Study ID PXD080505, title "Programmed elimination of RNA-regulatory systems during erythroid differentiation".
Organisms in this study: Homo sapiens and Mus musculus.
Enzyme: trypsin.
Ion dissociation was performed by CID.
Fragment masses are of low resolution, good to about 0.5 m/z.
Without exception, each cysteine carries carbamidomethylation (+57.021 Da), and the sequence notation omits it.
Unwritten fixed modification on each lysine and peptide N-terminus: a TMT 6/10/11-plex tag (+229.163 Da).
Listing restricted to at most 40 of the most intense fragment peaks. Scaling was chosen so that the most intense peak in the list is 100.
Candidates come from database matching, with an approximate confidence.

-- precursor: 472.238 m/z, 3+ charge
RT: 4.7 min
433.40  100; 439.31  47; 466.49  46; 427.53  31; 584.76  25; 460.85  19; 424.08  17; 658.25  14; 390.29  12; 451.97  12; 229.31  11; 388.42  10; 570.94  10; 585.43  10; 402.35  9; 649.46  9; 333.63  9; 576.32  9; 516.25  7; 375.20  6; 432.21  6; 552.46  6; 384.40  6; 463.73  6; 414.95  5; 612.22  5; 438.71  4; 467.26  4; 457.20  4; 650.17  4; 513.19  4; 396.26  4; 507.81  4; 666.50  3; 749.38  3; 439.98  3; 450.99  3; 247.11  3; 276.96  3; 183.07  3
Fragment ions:
y2	247.11
y3	384.40
y4	513.19
y6	749.38
y6^2	375.20
b3	552.46
b3^2	276.96
b4	666.50
b5^2	402.35
b6^2	451.97
b8^2	584.76
b9^3	433.40
y2-H2O	229.31
b9^2 or b4-NH3	649.46
p-H2O^3	466.49
What it could be:
- ANHNHVEHEV	confident, 99%
PTMs: only the fixed ones
Formula: C57[13C]4H92N19[15N]O19
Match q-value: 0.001
Cleavage: one end was not made by the enzyme
Order not fixed by the main ion series: A1-H3